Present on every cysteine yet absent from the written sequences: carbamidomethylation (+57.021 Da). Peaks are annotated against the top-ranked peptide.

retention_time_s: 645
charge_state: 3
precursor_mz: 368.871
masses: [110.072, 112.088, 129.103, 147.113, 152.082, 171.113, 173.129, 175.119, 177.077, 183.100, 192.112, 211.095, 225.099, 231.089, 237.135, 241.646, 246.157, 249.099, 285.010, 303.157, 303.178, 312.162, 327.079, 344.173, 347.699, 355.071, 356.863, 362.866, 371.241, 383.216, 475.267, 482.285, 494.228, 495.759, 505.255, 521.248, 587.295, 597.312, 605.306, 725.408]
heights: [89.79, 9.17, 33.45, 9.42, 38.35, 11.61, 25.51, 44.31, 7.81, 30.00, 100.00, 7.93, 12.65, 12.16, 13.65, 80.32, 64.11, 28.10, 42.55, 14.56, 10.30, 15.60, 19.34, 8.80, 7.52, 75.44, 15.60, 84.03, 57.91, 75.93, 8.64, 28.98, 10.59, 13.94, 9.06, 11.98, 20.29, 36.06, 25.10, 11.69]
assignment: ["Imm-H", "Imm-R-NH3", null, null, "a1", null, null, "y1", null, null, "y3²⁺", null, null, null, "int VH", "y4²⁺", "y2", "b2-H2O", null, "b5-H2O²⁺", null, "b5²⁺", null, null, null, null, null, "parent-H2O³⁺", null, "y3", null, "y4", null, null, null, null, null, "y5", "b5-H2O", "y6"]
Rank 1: [Acetyl]-HSIKDVHAR
Posterior probability: 99%
Modifications: acetylation on the N-terminus; Bond coverage: 6 of 8; Protein's organism: Homo sapiens; Observed mass: 1103.591 Da

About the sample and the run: The sample was taken from Homo sapiens. Protease used: trypsin. Fragmented using HCD.